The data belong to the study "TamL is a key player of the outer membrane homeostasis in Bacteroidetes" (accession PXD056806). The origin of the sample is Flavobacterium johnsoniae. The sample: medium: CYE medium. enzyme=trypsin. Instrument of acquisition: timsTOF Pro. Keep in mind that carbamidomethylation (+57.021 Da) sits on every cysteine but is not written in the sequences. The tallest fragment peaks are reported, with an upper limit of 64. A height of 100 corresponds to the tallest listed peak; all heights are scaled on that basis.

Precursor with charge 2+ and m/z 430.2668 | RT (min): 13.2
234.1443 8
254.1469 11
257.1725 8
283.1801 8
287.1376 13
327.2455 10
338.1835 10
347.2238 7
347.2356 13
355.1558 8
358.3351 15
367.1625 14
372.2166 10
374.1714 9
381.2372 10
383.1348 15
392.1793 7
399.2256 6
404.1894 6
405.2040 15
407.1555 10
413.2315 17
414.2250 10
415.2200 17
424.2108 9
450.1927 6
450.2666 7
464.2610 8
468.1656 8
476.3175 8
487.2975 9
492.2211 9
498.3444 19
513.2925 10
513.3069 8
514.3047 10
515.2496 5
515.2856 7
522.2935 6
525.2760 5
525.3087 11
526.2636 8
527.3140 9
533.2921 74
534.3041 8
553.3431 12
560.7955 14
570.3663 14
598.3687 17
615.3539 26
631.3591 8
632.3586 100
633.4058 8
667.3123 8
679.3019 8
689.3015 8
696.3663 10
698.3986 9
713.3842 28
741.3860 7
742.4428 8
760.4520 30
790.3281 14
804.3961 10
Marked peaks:
* 234.1443 = y2 +SK
* 347.2238 = y3 +I
* 533.2921 = y5 +AD
* 632.3586 = y6 +V
* 760.4520 = y7 +K
* 327.2455 = b3 +VKV
* 513.3069 = b5 +AD
* 515.2856 = y5-H2O
* 742.4428 = y7-H2O
* 372.2166 = y7-NH3^2+
* 399.2256 = internal VADI
Call: VKVADISK (95%)
PTMs: none
Calculated mass: 858.5175 Da
Precursor error: +1.8 ppm
Share of listed intensity explained: 32%
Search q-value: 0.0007